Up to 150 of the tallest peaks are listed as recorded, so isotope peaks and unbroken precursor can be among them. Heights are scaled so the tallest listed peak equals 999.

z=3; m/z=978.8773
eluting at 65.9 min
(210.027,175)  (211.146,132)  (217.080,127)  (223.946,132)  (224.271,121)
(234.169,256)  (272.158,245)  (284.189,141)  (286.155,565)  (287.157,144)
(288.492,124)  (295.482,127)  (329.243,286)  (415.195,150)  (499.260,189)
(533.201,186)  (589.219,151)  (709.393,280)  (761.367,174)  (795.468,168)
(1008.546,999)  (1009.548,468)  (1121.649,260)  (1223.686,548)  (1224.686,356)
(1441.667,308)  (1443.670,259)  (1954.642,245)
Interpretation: K(+8.01)PLPDHVSIVEPK(+8.01)DEILPTTPISEQK(+8.01)
How sure: 90%
PTMs: a heavy SILAC label on K1, a heavy SILAC label on K13 and a heavy SILAC label on K26; Matched intensity: 50%; Source protein: Small ribosomal subunit protein uS3 (RPS3, P23396); Location: 202-227
Annotated peaks: 499.26 y4, 709.39 y6, 1008.55 y9, 234.17 b2, 1223.69 b11, 329.24 b3-H2O, 211.15 int. PL, 217.08 int. SE, 1009.55 y9 isotope, 1224.69 b11 isotope

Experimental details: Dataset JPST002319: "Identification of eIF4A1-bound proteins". The sample originates from Homo sapiens. The study identifies proteins bound to the translation initiation factor eIF4A1 in HEK293 cells. Lysates from unlabelled naive cells and heavy-labelled cells expressing SBP-tagged eIF4A1 were subjected to streptavidin pulldown and pooled for a single SILAC LC-MS/MS analysis. Recorded for this sample: strain: HEK293; material: cells; extract: streptavidin pulldown; silac mix: light naive cells vs heavy SBP-tagged eIF4A1-expressing cells. Digestion was done with trypsin. Source instrument: Q Exactive.